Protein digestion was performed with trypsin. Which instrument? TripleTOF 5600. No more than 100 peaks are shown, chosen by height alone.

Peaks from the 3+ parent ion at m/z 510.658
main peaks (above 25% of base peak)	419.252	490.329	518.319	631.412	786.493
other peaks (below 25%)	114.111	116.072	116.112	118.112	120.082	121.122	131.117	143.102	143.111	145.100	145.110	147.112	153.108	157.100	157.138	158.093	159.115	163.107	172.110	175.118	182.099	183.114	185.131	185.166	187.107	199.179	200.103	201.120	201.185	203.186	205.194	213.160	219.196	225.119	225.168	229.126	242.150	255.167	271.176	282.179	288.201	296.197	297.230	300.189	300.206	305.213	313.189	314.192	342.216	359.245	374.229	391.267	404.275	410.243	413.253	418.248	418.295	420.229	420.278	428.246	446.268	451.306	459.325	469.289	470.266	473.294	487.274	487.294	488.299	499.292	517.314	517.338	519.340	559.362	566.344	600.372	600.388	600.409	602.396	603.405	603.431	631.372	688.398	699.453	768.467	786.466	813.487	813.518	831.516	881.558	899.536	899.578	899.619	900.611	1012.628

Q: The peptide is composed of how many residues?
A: Number of residues: 11.

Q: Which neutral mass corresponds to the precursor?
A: By the relation M = (m/z − 1.00728) × 3, M is 1528.952 Da.

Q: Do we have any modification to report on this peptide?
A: Yes, an iTRAQ 8-plex tag on the N-terminus.

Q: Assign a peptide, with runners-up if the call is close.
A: [+304.2054]-NVLISVLQAIR [99%]

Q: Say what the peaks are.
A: 114.111 reporter ion | 116.112 reporter ion | 118.112 reporter ion | 121.122 reporter ion | 158.093 y1-NH3 | 172.110 internal QA-CO | 175.118 y1 | 185.166 internal VL-CO | 187.107 internal SV | 200.103 internal QA | 213.160 internal VL | 242.150 internal LQ | 271.176 y2-NH3 | 282.179 internal ISV-H2O | 288.201 y2 | 300.189 internal ISV | 305.213 intact tag | 313.189 internal LQA | 314.192 internal LQA iso1 | 342.216 y3-NH3 | 359.245 y3 | 391.267 a1 | 419.252 b1 | 469.289 y4-H2O | 470.266 y4-NH3 | 487.294 y4 | 488.299 y4 iso1 | 490.329 a2 | 518.319 b2 | 600.388 y5 | 603.405 a3 | 631.412 b3 | 699.453 y6 | 768.467 y7-H2O | 786.493 y7 | 813.518 b5-H2O | 831.516 b5 | 881.558 y8-H2O | 899.578 y8